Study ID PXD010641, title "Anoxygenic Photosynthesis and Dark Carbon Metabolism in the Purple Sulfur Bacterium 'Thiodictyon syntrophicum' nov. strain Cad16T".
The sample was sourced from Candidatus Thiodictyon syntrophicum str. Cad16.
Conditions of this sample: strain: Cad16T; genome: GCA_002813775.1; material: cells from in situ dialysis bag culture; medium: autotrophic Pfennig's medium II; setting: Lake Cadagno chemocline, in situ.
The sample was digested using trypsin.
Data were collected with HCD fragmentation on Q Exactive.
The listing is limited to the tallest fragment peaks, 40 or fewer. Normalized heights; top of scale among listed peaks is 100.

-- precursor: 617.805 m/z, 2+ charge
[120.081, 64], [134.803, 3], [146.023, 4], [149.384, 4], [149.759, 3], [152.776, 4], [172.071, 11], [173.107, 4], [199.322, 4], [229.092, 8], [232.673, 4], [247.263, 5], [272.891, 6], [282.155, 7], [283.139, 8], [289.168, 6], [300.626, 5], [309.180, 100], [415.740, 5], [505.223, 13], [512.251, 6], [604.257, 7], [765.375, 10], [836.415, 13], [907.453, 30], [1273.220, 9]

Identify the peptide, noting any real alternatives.
GNGVAAFLGEDGK
Match probability: 0.99

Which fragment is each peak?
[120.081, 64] [imm(F)], [134.803, 3] [none], [146.023, 4] [none], [149.384, 4] [none], [149.759, 3] [none], [152.776, 4] [none], [172.071, 11] [b(2)], [173.107, 4] [none], [199.322, 4] [none], [229.092, 8] [b(3)], [232.673, 4] [none], [247.263, 5] [none], [272.891, 6] [none], [282.155, 7] [none], [283.139, 8] [none], [289.168, 6] [none], [300.626, 5] [none], [309.180, 100] [none], [415.740, 5] [none], [505.223, 13] [y(5)], [512.251, 6] [none], [604.257, 7] [none], [765.375, 10] [y(7)], [836.415, 13] [y(8)], [907.453, 30] [y(9)], [1273.220, 9] [none]

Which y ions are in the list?
y5, y7, y8 and y9.

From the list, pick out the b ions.
b2 and b3.

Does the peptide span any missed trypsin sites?
Missed sites: 0.